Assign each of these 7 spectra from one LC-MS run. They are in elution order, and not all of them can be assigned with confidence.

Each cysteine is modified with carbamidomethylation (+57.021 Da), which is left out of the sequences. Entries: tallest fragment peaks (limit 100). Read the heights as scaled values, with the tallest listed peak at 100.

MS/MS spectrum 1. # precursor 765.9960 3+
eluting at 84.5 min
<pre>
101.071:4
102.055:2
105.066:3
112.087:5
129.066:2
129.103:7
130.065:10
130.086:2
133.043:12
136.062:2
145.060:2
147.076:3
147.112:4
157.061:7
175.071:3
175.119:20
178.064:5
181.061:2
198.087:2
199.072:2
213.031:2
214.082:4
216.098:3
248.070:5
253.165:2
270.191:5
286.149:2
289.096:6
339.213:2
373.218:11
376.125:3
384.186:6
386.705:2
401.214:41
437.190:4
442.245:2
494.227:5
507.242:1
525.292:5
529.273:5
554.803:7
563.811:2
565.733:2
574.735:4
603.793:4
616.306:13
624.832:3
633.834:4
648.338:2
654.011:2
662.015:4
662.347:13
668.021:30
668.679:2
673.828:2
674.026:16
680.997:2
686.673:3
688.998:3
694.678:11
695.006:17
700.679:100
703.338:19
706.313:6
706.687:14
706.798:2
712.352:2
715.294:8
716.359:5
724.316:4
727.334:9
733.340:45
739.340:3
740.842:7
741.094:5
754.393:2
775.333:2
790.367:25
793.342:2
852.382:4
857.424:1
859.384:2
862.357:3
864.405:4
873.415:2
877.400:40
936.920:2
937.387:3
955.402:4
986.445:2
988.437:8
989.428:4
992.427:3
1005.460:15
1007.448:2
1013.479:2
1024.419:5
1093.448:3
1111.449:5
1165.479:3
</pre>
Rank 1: LRS(ph)WTSSGSSCQSSSSQPER with an M+2 precursor 99%
Bonds covered: 13 of 19
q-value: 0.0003
Stretches of unproven order: L1-R2, W4-T5, S6-G8, P18-E19
Annotated peaks: immonium Q at 101.071, immonium E at 102.055, immonium R-NH3 at 112.087, immonium C(cam) at 133.043, y1 at 175.119, b2-NH3 at 253.165, b2 at 270.191, y2-H2O at 286.149, b3-H3PO4 at 339.213, y3-NH3 at 384.186, y3 at 401.214, b3 at 437.190, y9-H2O++ at 494.227, b4-H3PO4 at 525.292, y4 at 529.273, y10-NH3++ at 574.735, y5 at 616.306, y6 at 703.338, b5-H2O at 706.313, b5 at 724.316, y7 at 790.367, b6-H2O at 793.342, b8-H3PO4 at 857.424, y8-H2O at 859.384, y8 at 877.400, b8-H2O at 937.387, b8 at 955.402, y9-NH3 at 988.437, y9 at 1005.460, b9-H2O at 1024.419, b10-H2O at 1111.449, y10 at 1165.479

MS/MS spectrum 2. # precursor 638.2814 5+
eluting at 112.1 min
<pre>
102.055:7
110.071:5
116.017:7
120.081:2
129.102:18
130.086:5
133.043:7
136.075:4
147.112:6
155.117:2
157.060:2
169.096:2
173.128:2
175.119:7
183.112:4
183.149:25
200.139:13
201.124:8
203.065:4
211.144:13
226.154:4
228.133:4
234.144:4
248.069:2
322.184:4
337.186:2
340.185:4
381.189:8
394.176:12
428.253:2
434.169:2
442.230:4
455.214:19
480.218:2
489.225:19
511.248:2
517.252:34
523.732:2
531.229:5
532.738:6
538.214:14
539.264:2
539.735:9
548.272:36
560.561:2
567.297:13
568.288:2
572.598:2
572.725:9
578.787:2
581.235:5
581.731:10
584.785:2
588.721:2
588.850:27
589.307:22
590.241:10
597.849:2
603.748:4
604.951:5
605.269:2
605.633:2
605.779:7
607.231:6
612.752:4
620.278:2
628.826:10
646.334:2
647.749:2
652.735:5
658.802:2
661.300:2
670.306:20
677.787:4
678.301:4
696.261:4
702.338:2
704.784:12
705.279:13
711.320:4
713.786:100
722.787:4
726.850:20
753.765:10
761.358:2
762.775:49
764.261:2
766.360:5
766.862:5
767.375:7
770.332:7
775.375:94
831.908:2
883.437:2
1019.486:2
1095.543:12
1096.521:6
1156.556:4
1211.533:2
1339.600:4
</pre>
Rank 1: RRTYS(ph)DTDSCSDIPLEDPDRPVHCSK with an M+1 precursor 65% / RRT(ph)YSDTDSCSDIPLEDPDRPVHCSK with an M+1 precursor 30%
Same sequence; the site is what is uncertain.
Annotated peaks, taking the likeliest candidate: immonium E at 102.055, immonium H at 110.071, y1-H2O at 129.102, y1-NH3 at 130.086, immonium C(cam) at 133.043, immonium Y at 136.075, y1 at 147.112, IP-CO internal at 183.149, DS internal at 203.065, IP internal at 211.144, y2 at 234.144, SC internal at 248.069, PLE internal at 340.185, b6-H3PO4++ at 381.189, y3 at 394.176, y7++ at 442.230, PLED internal at 455.214, b8-H3PO4++ at 489.225, y13+++ at 517.252, y4 at 531.229, b9-H3PO4++ at 532.738, b8++ at 538.214, y9-H2O++ at 539.264, y9++ at 548.272, b9-H2O++ at 572.725, b9++ at 581.731, y10++ at 605.779, b10-H3PO4++ at 612.752, b5-H3PO4 at 646.334, b10-H2O++ at 652.735, y11-H2O++ at 661.300, y11++ at 670.306, b11-H2O++ at 696.261, b12-H3PO4++ at 713.786, y12++ at 726.850, b12-H2O++ at 753.765, b6-H3PO4 at 761.358, b12++ at 762.775, y13-H2O++ at 766.360, y13-NH3++ at 766.862, b13-H3PO4++ at 770.332, y13++ at 775.375, y14++ at 831.908, y9 at 1095.543, y11 at 1339.600

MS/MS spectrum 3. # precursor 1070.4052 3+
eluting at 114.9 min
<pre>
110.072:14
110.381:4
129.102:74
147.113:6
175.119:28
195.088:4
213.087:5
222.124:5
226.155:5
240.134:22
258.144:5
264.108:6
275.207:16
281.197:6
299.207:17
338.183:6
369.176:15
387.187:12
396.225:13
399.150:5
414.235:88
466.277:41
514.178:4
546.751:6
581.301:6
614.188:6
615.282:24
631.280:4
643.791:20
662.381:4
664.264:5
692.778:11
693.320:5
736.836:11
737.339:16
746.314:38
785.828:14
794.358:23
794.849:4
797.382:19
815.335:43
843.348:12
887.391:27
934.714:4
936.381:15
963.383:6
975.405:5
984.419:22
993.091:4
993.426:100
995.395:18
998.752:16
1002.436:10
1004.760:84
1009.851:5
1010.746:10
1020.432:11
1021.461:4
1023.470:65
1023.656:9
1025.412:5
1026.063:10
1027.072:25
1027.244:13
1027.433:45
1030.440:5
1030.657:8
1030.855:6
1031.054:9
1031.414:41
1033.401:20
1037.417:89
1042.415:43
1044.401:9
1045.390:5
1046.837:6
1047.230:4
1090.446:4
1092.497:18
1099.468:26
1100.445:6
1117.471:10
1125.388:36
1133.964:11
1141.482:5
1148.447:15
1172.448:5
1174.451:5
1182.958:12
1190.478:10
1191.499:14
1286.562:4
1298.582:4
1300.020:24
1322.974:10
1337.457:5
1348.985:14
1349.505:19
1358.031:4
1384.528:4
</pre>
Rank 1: KGLN(deam)GCDS(ph)PDPDADDSVGHS(ph)PESEDKYR with an M+1 precursor 90%
Bonds covered: 18 of 27
Stretches of unproven order: K1-L3, G5-C6, P9-D10, P11-D12, A13-D14, S16-V17, P21-E22, S23-E24
Annotated peaks: immonium H at 110.072, y1 at 175.119, GH internal at 195.088, PD internal at 213.087, b3-H2O at 281.197, b3 at 299.207, y2 at 338.183, b4-H2O at 396.225, DPDA internal at 399.150, b4 at 414.235, y3 at 466.277, PDADD internal at 514.178, y9-H3PO4++ at 546.751, y4 at 581.301, y10-H3PO4++ at 615.282, b6 at 631.280, y11-H3PO4++ at 643.791, y10++ at 664.264, y11++ at 692.778, y5-NH3 at 693.320, y13-H3PO4++ at 736.836, y13-H3PO4++ isotope at 737.339, b7 at 746.314, y13++ at 785.828, y14-H3PO4++ at 794.358, y6 at 797.382, b8-H3PO4 at 815.335, y14++ at 843.348, y16-H3PO4++ at 887.391, y16++ at 936.381, y18-H3PO4++ at 993.426, y8 at 1023.470, y18-H2O++ at 1033.401, prec-H3PO4+++ at 1037.417, y18++ at 1042.415, b20-H3PO4++ at 1044.401, y9-H3PO4 at 1092.497, y20-H3PO4++ at 1099.468, b10 at 1125.388, y20++ at 1148.447, y9-H2O at 1172.448, y21-H3PO4++ at 1182.958, y9 at 1190.478, y11-H3PO4 at 1286.562, b25-H3PO4++ at 1322.974, b12 at 1337.457, y24-H3PO4++ at 1348.985, y11 at 1384.528

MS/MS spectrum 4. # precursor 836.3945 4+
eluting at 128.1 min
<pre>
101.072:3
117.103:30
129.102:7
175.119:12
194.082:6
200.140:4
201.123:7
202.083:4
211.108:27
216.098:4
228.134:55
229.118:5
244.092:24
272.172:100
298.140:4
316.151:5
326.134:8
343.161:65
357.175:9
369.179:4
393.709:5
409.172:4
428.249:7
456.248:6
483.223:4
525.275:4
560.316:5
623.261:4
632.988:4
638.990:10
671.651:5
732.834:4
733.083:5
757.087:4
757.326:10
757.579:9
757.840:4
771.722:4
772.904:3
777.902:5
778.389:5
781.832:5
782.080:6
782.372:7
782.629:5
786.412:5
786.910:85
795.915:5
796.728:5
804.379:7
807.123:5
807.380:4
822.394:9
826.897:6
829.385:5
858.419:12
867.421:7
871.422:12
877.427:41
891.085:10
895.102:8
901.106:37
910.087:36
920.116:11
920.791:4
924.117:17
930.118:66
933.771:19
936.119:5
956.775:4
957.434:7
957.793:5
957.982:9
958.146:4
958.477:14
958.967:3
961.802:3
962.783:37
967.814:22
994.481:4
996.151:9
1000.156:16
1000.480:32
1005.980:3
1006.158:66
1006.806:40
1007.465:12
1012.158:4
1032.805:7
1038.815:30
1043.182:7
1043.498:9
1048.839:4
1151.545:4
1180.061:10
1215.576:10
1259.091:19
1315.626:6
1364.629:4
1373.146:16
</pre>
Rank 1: not identified

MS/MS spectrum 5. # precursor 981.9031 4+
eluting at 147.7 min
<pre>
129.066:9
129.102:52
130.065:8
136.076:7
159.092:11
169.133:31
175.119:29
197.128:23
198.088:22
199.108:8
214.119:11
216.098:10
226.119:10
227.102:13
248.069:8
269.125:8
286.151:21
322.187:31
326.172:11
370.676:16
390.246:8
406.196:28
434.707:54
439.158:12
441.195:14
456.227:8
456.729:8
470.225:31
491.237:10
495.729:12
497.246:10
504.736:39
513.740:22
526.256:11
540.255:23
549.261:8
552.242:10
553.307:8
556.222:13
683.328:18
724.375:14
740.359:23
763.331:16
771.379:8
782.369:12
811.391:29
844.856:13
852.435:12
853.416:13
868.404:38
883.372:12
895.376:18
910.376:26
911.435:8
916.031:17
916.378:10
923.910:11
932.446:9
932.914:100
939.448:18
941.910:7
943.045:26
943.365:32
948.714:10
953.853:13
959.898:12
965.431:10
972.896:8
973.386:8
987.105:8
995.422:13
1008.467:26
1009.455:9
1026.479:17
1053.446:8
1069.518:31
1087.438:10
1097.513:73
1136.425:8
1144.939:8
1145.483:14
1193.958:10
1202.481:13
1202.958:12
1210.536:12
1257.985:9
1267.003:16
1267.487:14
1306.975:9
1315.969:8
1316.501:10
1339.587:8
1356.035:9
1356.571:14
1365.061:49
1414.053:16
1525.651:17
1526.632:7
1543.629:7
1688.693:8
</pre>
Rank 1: REPGGWGAGASAPVEDDS(ph)DAETYGEENDEQGNYSKR with an M+1 precursor 99%
Bonds covered: 26 of 35
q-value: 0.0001
Stretches of unproven order: R1-E2, P3-G5, P13-V14, E15-D16, G24-E25, N27-D28, G31-N32, S34-K35
Annotated peaks: GA internal at 129.066, immonium Y at 136.076, immonium W at 159.092, PV-CO internal at 169.133, y1 at 175.119, PV internal at 197.128, GAS-H2O internal at 198.088, EP-CO internal at 199.108, GAS internal at 216.098, EP internal at 227.102, b2-NH3 at 269.125, b2 at 286.151, PVE internal at 326.172, b7++ at 370.676, y3 at 390.246, b8++ at 406.196, b9++ at 434.707, PVED internal at 441.195, b10++ at 470.225, y8++ at 491.237, b5 at 497.246, b11-H2O++ at 504.736, b11++ at 513.740, b12-H2O++ at 540.255, b12++ at 549.261, y4 at 553.307, PVEDD internal at 556.222, b6 at 683.328, y6 at 724.375, b7 at 740.359, y13++ at 763.331, b8 at 811.391, y14++ at 844.856, y7 at 852.435, b9 at 868.404, y15++ at 895.376, b18++ at 910.376, b10 at 939.448, y24+++ at 943.045, y16++ at 959.898, y17++ at 995.422, b11-H2O at 1008.467, b11-NH3 at 1009.455, b11 at 1026.479, a12 at 1069.518, y19-H3PO4++ at 1087.438, b12 at 1097.513, y19++ at 1136.425, y20++ at 1193.958, y21-H3PO4++ at 1202.481, y10 at 1210.536, y22-H3PO4++ at 1267.003, y22-H2O++ at 1306.975, y22++ at 1315.969, y11 at 1339.587, y24-H3PO4++ at 1365.061, y24++ at 1414.053, y13 at 1525.651, y29-H3PO4++ at 1543.629, y14 at 1688.693

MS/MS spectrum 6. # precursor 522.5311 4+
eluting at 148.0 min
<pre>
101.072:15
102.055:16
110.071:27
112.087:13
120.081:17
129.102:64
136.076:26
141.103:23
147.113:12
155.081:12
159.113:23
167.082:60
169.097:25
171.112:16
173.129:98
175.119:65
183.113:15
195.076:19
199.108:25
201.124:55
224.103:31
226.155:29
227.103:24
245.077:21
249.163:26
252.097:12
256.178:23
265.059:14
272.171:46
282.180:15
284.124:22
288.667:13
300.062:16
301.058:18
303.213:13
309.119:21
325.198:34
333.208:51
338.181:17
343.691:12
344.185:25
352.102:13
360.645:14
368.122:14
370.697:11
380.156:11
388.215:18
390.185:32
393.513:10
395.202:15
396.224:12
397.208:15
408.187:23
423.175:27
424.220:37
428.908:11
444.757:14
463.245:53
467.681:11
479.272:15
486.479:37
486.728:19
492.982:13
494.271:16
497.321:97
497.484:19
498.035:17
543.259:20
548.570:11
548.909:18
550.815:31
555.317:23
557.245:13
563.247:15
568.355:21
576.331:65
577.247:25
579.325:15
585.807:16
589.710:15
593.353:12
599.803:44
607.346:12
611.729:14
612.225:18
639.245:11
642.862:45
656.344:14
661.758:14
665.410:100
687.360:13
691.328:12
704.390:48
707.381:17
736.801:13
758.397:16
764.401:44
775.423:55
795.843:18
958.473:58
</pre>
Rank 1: VRS(ph)PGPKPEGLLAQLCKR with an M+1 precursor 99%
Bonds covered: 12 of 17
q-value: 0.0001
Stretches of unproven order: V1-R2, P4-G5, P6-K7, P8-G10
Annotated peaks: immonium Q at 101.072, immonium E at 102.055, immonium R-NH3 at 112.087, b2-NH3++ at 120.081, y1 at 175.119, b2 at 256.178, PEG internal at 284.124, y4++ at 288.667, y2 at 303.213, b3-H3PO4 at 325.198, y5-NH3++ at 344.185, y6++ at 388.215, PEGL internal at 397.208, b3 at 423.175, y11+++ at 428.908, y7++ at 444.757, y3 at 463.245, b5-H3PO4 at 479.272, b10-H3PO4++ at 494.271, b10++ at 543.259, b11-H3PO4++ at 550.815, y15+++ at 555.317, y4 at 576.331, b5 at 577.247, b11++ at 599.803, b12-H3PO4++ at 607.346, y11++ at 642.862, b12++ at 656.344, y5-NH3 at 687.360, y5 at 704.390, y6-NH3 at 758.397, y6 at 775.423

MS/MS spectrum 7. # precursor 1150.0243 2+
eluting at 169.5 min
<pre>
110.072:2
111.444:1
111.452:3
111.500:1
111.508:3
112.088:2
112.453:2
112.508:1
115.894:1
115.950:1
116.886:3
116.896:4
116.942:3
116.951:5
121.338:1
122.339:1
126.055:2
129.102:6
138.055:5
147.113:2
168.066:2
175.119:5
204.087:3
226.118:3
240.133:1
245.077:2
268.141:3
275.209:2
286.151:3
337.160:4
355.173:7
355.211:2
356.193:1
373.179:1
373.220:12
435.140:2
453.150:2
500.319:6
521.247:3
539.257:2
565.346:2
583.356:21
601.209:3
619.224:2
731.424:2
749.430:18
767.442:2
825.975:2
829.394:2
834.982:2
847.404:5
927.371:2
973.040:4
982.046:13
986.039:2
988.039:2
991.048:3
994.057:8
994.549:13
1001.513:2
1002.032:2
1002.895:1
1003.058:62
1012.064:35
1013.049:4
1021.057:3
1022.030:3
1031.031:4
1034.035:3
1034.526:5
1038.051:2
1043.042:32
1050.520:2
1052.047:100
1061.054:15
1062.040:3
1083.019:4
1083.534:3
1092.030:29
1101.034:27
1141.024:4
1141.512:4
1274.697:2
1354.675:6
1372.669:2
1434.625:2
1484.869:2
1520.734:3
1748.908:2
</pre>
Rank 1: ERS(ph)PS(ph)PLRGNVVPS(ph)PLPTR 90%
Precursor mass error: +0.7 ppm
Bonds covered: 6 of 18
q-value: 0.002
Stretches of unproven order: E1-R2, P4-V12, P13-S14, P15-L16, P17-T18
Annotated peaks: immonium R-NH3 at 112.088, y1 at 175.119, b2-H2O at 268.141, b2 at 286.151, b3-H3PO4 at 355.173, y3-H2O at 355.211, y3-NH3 at 356.193, y3 at 373.220, b3-H2O at 435.140, b3 at 453.150, y5-H2O at 565.346, y5 at 583.356, b5-H3PO4 at 619.224, y7-H3PO4 at 749.430, y7-H2O at 829.394, y7 at 847.404, prec-H3PO4++ at 1101.034, prec-H2O++ at 1141.024, prec-NH3++ at 1141.512, b12-H3PO4 at 1354.675, b12-H2O at 1434.625, y14-H3PO4 at 1484.869, y16-H3PO4 at 1748.908

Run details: The sample analysed here came from Homo sapiens. Recorded for this sample: health: multiple myeloma; strain: MM.1S; extract: phosphopeptide enrichment (Fe3+-IMAC). Proteolysis was carried out with trypsin. Instrument: Q Exactive Plus, HCD.